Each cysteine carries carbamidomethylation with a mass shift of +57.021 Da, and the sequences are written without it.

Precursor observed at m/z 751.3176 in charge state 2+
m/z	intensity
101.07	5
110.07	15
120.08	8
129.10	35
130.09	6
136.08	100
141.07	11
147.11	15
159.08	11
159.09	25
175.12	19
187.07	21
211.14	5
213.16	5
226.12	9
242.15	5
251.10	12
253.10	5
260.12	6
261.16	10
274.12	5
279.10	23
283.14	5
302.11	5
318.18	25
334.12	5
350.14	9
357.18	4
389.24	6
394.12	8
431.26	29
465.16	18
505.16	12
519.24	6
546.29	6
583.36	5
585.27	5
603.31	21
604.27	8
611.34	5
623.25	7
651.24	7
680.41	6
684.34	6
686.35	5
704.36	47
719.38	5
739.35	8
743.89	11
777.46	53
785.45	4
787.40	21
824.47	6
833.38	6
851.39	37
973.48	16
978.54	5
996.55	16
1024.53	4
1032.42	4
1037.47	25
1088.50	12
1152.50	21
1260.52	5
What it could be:
  ADYDWM[Oxidation]TGDLGNK - 0.99
Modified residues: oxidation on M6 | Mass error: +1.0 ppm | Matched intensity: 69% | Backbone bonds with an ion: 11 of 12 | Protein's organism: Homo sapiens
Peak assignments:
101.07	5	?
110.07	15	?
120.08	8	?
129.10	35	y1-H2O
130.09	6	y1-NH3
136.08	100	immonium Y
141.07	11	?
147.11	15	y1
159.08	11	a2
159.09	25	immonium W
175.12	19	?
187.07	21	b2
211.14	5	?
213.16	5	?
226.12	9	?
242.15	5	?
251.10	12	internal DY-CO
253.10	5	?
260.12	6	?
261.16	10	y2
274.12	5	internal DW-CO
279.10	23	internal DY
283.14	5	?
302.11	5	internal DW
318.18	25	y3
334.12	5	internal WM[Oxidation]
350.14	9	b3
357.18	4	?
389.24	6	?
394.12	8	internal DYD
431.26	29	y4
465.16	18	b4
505.16	12	?
519.24	6	y9++
546.29	6	y5
583.36	5	?
585.27	5	?
603.31	21	y6
604.27	8	?
611.34	5	?
623.25	7	a5
651.24	7	b5
680.41	6	?
684.34	6	?
686.35	5	y7-H2O
704.36	47	y7
719.38	5	?
739.35	8	?
743.89	11	?
777.46	53	?
785.45	4	?
787.40	21	y8-CH4SO
824.47	6	?
833.38	6	y8-H2O
851.39	37	y8
973.48	16	y9-CH4SO
978.54	5	?
996.55	16	?
1024.53	4	?
1032.42	4	?
1037.47	25	y9
1088.50	12	y10-CH4SO
1152.50	21	y10
1260.52	5	?

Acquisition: Species of origin: Homo sapiens. The sample: material: bladder tissue; method: LC-MS/MS, Q Exactive HF. The experiment used HCD for fragmentation.